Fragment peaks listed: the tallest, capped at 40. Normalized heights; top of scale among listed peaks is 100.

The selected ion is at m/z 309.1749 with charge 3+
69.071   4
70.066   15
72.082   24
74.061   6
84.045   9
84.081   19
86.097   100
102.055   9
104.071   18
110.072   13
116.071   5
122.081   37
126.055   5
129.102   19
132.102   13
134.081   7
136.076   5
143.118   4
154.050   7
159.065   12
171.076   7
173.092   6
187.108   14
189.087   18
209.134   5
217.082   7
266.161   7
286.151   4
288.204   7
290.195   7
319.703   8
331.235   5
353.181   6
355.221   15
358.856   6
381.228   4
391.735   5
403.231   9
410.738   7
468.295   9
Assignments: 84.045 E-H2O immonium | 84.081 K-NH3 immonium | 86.097 L/I immonium | 102.055 E immonium | 110.072 H immonium | 132.102 y1 | 189.087 a2 | 217.082 b2 | 266.161 internal HK | 319.703 y6(2+) | 331.235 y3 | 355.221 y7(2+) | 410.738 y8-H2O(2+) | 468.295 y4
ID: SEAGIHKAL (very high, 99%)
Calculated monoisotopic mass: 924.5029 Da | Explained intensity: 49% | Backbone bonds with an ion: 5 of 8 | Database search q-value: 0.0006 | Precursor neutral mass: 924.503 Da

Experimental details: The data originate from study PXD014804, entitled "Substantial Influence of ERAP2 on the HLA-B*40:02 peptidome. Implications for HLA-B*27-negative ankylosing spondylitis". Origin (species): Homo sapiens. Recorded for this sample: strain: HMy2.C1R transfected with HLA-B*40:02; material: B lymphoblastoid cells; extract: HLA class I-bound peptides (W6/32 immunoaffinity, acid elution). Measurement was carried out with no protease digestion. The fragmentation method was HCD, and the measurements were made on Q Exactive.